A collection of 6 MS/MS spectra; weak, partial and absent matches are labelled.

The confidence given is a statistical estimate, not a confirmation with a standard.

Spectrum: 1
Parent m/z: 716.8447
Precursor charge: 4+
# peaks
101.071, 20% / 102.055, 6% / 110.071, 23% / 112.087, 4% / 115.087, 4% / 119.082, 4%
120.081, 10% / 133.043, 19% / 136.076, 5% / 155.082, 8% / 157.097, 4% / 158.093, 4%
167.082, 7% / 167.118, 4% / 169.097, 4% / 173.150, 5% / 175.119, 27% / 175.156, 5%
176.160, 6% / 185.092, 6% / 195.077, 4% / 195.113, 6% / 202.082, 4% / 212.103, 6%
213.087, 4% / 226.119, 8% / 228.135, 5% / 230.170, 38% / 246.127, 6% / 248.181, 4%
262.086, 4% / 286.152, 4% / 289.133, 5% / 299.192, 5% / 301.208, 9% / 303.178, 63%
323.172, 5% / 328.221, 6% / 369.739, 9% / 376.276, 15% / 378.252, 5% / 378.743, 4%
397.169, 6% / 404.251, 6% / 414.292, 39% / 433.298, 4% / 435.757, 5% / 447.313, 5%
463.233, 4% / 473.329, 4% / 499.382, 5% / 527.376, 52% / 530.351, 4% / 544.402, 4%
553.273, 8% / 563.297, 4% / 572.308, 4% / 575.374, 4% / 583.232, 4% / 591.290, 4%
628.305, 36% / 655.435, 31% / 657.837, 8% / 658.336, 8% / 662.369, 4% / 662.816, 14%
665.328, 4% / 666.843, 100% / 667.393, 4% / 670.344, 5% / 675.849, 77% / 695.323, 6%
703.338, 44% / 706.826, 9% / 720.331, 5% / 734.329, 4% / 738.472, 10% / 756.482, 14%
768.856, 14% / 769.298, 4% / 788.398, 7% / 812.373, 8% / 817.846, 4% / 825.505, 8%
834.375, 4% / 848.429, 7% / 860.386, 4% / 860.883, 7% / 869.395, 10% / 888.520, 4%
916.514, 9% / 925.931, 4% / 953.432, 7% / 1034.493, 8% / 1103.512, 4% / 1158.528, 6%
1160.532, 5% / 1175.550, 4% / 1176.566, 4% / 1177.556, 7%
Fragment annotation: y(1) +R at 175.119; y(2) +Q at 303.178; y(6) at 703.338; y(11) 2+ at 628.305; y(14) 2+ +PDS[Phospho] at 817.846; b(1) +[TMT6plex]-A at 301.208; b(2) +L at 414.292; b(3) +I at 527.376; b(4) +Q at 655.435; b(5) +T at 756.482; b(6) +C[Carbamidomethyl] at 916.514; y(1)-NH3 at 158.093; y(2)-NH3 at 286.152; y(12)-H3PO4 2+ at 662.816; y(13)-H3PO4 2+ at 720.331; y(14)-H3PO4 2+ at 768.856; y(15)-H3PO4 2+ at 812.373; y(16)-H3PO4 2+ at 869.395; y(17)-H3PO4 2+ at 925.931; b(5)-H2O at 738.472; a(3) at 499.382; a(6) at 888.520; internal PPRSD at 553.273; immonium Q at 101.071; immonium R-NH3 at 112.087; immonium C(cam) at 133.043; tag ion at 230.170
Proposed peptide: [TMT6plex]-ALIQTC[Carbamidomethyl]LNSPDS[Phospho]PPRSDPSTDQR
Match probability: 0.99

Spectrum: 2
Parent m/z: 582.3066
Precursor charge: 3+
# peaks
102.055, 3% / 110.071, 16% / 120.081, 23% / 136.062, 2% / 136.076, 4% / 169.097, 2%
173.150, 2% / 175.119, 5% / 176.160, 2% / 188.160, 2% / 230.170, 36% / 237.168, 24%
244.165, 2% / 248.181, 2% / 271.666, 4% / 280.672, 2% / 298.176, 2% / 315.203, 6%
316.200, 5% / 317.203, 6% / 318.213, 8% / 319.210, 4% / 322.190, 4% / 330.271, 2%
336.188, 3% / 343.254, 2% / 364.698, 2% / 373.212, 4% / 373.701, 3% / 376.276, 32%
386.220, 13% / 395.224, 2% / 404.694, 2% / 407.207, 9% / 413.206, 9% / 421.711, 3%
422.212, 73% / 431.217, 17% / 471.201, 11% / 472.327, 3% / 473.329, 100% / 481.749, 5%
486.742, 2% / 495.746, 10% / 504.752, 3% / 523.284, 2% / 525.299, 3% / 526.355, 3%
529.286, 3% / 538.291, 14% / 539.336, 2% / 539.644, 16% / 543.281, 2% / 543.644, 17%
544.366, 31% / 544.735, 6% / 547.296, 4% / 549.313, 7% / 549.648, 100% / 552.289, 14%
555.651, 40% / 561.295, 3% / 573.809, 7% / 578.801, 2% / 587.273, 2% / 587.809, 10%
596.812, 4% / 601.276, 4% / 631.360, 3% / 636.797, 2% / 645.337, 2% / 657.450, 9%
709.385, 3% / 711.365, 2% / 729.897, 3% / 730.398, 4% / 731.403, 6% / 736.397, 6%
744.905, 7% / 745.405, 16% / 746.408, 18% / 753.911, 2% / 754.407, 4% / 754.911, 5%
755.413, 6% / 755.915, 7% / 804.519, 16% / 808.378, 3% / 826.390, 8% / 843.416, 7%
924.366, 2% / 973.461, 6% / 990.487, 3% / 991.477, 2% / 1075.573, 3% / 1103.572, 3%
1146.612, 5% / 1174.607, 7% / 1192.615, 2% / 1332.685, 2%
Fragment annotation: y(1) +K[TMT6plex] at 376.276; y(2) +P at 473.329; y(2) 2+ at 237.168; y(3) +A at 544.366; y(4) +L at 657.450; y(5) +F at 804.519; y(9) 2+ at 631.360; b(1) +[TMT6plex]-S at 317.203; b(6) 2+ at 471.201; b(7) 2+ +F at 544.735; b(8) 2+ +L at 601.276; b(9) 2+ +A at 636.797; y(3)-H2O at 526.355; b(2)-H3PO4 at 386.220; b(3)-H3PO4 2+ at 271.666; b(4)-H3PO4 2+ at 336.188; b(5)-H3PO4 2+ at 364.698; b(6)-H3PO4 at 843.416; b(6)-NH3 at 924.366; b(6)-H3PO4 2+ at 422.212; b(7)-H3PO4 at 990.487; b(7)-H3PO4 2+ at 495.746; b(8)-H3PO4 at 1103.572; b(8)-H3PO4 2+ at 552.289; b(9)-H3PO4 at 1174.607; b(9)-H3PO4 2+ at 587.809; precursor-H3PO4 3+ at 549.648; internal AP at 169.097; immonium E at 102.055; immonium F at 120.081; tag ion at 230.170
Proposed peptide: [TMT6plex]-SS[Phospho]REGDFLAPK[TMT6plex]
Match probability: 0.95

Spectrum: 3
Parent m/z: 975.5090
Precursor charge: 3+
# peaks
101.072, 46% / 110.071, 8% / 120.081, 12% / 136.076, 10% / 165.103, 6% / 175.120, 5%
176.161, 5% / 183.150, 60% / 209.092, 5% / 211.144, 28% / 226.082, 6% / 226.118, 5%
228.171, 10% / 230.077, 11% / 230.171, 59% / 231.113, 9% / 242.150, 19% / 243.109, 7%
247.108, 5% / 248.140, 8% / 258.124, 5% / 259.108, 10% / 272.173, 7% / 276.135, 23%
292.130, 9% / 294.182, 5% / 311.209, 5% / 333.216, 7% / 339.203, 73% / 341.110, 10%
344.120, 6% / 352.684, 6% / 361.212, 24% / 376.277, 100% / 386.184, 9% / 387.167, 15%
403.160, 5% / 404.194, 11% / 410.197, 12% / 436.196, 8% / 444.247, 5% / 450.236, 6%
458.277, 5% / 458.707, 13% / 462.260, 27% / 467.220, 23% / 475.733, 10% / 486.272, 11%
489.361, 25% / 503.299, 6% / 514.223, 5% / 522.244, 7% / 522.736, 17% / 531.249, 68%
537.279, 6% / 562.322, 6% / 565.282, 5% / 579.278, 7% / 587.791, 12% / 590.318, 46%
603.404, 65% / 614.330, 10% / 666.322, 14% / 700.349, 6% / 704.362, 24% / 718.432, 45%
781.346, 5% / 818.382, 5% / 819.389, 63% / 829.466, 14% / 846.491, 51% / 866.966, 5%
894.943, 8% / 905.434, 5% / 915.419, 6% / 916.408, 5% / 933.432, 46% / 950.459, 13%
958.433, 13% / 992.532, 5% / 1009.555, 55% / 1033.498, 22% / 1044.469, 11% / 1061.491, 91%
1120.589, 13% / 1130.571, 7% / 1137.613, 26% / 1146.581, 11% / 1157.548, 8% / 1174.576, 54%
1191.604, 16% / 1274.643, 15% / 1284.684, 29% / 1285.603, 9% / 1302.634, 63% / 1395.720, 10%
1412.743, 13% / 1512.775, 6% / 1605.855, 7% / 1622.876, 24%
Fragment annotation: y(1) +K[TMT6plex] at 376.277; y(2) +I at 489.361; y(3) +N at 603.404; y(4) +D at 718.432; y(5) +Q at 846.491; y(6) +Y at 1009.555; y(7) +Q at 1137.613; y(8) +F at 1284.684; y(9) +Q at 1412.743; y(11) +PI at 1622.876; b(1) +[TMT6plex]-M at 361.212; b(2) +T at 462.260; b(3) +Q at 590.318; b(4) +N at 704.362; b(5) +D at 819.389; b(6) +N at 933.432; b(7) +Q at 1061.491; b(8) +L at 1174.576; b(9) +Q at 1302.634; b(11) +PI at 1512.775; y(5)-NH3 at 829.466; y(6)-NH3 at 992.532; y(7)-NH3 at 1120.589; y(9)-NH3 at 1395.720; y(11)-NH3 at 1605.855; y(12)-H2O 2+ at 866.966; b(2)-H2O at 444.247; b(6)-H2O at 915.419; b(6)-NH3 at 916.408; b(7)-NH3 at 1044.469; b(8)-NH3 at 1157.548; b(9)-NH3 at 1285.603; a(1) at 333.216; a(3) at 562.322; a(6) at 905.434; a(7) at 1033.498; a(8) at 1146.581; a(9) at 1274.643; internal PI-CO at 183.150; internal PI at 211.144; internal QP at 226.118; internal ND at 230.077; internal QL at 242.150; internal QN at 243.109; internal QF-CO at 248.140; internal QF at 276.135; internal QY at 292.130; internal LQP at 339.203; internal NDN at 344.120; internal QFQ at 404.194; internal PIQF at 486.272; internal PIQFQ at 614.330; immonium Q at 101.072; immonium F at 120.081; immonium Y at 136.076; tag ion at 230.171
Proposed peptide: [TMT6plex]-MTQNDNQLQPIQFQYQDNIK[TMT6plex]
Match probability: 0.99

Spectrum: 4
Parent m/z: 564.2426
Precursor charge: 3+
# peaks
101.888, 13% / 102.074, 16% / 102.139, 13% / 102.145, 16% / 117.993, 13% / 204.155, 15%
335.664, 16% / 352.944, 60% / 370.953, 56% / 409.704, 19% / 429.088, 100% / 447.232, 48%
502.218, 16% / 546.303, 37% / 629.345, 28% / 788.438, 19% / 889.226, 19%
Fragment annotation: y(4) at 447.232; y(5) +V at 546.303; b(4)-H3PO4 2+ at 335.664
Proposed peptide: [TMT6plex]-S[Phospho]HSM[Oxidation]ETM[Oxidation]VGSQR
Match probability: 0.55
Other possibilities: [TMT6plex]-SHS[Phospho]M[Oxidation]ETM[Oxidation]VGSQR, probability 0.35
Positional isomers that this scan does not fully resolve.

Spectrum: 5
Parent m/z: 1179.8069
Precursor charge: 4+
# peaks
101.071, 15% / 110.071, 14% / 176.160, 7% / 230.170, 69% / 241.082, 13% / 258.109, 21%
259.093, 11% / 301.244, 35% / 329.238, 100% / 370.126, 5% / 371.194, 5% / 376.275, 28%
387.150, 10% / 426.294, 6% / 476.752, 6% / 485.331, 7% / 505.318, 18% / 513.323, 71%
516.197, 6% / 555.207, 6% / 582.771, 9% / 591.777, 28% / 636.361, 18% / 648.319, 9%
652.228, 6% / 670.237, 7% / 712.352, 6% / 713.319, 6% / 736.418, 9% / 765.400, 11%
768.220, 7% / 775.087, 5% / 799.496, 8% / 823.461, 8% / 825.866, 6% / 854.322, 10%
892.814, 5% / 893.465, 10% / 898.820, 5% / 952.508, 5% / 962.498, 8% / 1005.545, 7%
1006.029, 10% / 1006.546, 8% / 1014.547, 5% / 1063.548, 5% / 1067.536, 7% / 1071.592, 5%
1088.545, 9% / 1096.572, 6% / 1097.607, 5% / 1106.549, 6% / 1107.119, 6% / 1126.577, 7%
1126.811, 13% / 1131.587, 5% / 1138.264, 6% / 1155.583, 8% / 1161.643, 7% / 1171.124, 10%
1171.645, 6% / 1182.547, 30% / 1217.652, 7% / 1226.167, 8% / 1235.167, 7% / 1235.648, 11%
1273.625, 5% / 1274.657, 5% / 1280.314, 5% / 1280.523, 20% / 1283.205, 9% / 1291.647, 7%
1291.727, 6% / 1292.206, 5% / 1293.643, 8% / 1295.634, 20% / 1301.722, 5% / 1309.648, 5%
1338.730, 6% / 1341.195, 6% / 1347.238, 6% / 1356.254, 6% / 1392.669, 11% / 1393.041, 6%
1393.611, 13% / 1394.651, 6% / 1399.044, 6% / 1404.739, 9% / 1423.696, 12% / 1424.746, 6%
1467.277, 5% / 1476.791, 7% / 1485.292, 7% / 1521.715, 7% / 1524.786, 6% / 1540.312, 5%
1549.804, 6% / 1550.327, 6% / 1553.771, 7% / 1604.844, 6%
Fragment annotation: y(1) +K[TMT6plex] at 376.275; y(2) +E at 505.318; y(3) +M at 636.361; y(4) +E at 765.400; y(5) +Q at 893.465; y(16) 2+ at 1155.583; b(1) +[TMT6plex]-V at 329.238; b(2) +P at 426.294; b(3) +S at 513.323; b(10) at 1280.523; b(11) +L at 1393.611; b(6)-H3PO4 at 736.418; b(10)-H3PO4 at 1182.547; b(11)-H3PO4 at 1295.634; b(12)-H3PO4 at 1423.696; a(1) at 301.244; a(3) at 485.331; internal EE-H2O at 241.082; internal QE at 258.109; internal EE at 259.093; internal LQE at 371.194; internal QEE at 387.150; internal QEEE at 516.197; immonium Q at 101.071; immonium H at 110.071; tag ion at 230.170
Proposed peptide: [TMT6plex]-VPSPGS[Phospho]SEDDLQEEEQLEQAIK[TMT6plex]EHLGQGSS[Phospho]QEMEK[TMT6plex]
Match probability: 0.40
Other possibilities: [TMT6plex]-VPSPGSS[Phospho]EDDLQEEEQLEQAIK[TMT6plex]EHLGQGSS[Phospho]QEMEK[TMT6plex], probability 0.20; [TMT6plex]-VPSPGS[Phospho]SEDDLQEEEQLEQAIK[TMT6plex]EHLGQGS[Phospho]SQEMEK[TMT6plex], probability 0.20; [TMT6plex]-VPSPGSS[Phospho]EDDLQEEEQLEQAIK[TMT6plex]EHLGQGS[Phospho]SQEMEK[TMT6plex], probability 0.10
Positional isomers that this scan does not fully resolve.

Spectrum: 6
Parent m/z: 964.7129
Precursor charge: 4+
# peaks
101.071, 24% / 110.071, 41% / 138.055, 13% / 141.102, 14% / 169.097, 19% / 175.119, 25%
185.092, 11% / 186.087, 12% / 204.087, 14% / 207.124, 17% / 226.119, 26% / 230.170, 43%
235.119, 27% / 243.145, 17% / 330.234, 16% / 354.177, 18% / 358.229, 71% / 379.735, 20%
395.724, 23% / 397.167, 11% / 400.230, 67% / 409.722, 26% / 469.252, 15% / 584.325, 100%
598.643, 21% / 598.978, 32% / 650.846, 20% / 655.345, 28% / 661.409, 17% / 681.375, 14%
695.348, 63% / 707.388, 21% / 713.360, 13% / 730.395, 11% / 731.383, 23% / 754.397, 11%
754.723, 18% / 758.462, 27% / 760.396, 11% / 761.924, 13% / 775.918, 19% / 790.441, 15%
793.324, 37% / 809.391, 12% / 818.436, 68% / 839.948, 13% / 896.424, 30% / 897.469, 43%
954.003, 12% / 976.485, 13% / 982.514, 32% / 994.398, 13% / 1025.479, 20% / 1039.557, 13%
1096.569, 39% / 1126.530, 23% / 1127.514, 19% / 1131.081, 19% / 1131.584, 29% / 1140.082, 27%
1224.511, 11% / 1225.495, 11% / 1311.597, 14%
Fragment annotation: y(1) +R at 175.119; y(3) +PQ at 400.230; y(6) +PES[Phospho] at 793.324; y(6) 2+ at 397.167; y(8) +SN at 994.398; b(1) +[TMT6plex]-Q at 358.229; b(3) +PE at 584.325; b(4) +P at 681.375; b(5) +H at 818.436; b(5) 2+ at 409.722; b(10) 2+ at 650.846; b(11) 2+ +L at 707.388; b(12) 2+ +H at 775.918; b(13) 2+ +Q at 839.948; b(14) 2+ +D at 897.469; b(14) 3+ at 598.643; b(15) 2+ +L at 954.003; b(16) 2+ +G at 982.514; b(16) 3+ at 655.345; b(18) 2+ +LD at 1096.569; b(18) 3+ at 731.383; b(19) 2+ +S at 1140.082; b(19) 3+ at 760.396; y(4)-H3PO4 at 469.252; y(6)-H3PO4 at 695.348; y(7)-H3PO4 at 809.391; y(8)-H3PO4 at 896.424; y(12)-H3PO4 at 1311.597; b(19)-H2O 2+ at 1131.081; a(1) at 330.234; a(5) at 790.441; internal PA-CO at 141.102; internal PA at 169.097; internal SP at 185.092; internal GQ at 186.087; internal PH-CO at 207.124; internal PQ at 226.119; internal PH at 235.119; internal PAGQ at 354.177; immonium Q at 101.071; immonium H at 110.071; tag ion at 230.170; b(14) 3+ isotope at 598.978; b(19)-H2O 2+ isotope at 1131.584
Proposed peptide: [TMT6plex]-QPEPHPGSLQLHQDLGLDSPAGQTESNPES[Phospho]PQR
Match probability: 0.99

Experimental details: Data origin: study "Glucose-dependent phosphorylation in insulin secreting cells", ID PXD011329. Sample: Rattus norvegicus. Digestion was done with trypsin. Instrument: LTQ Orbitrap Elite.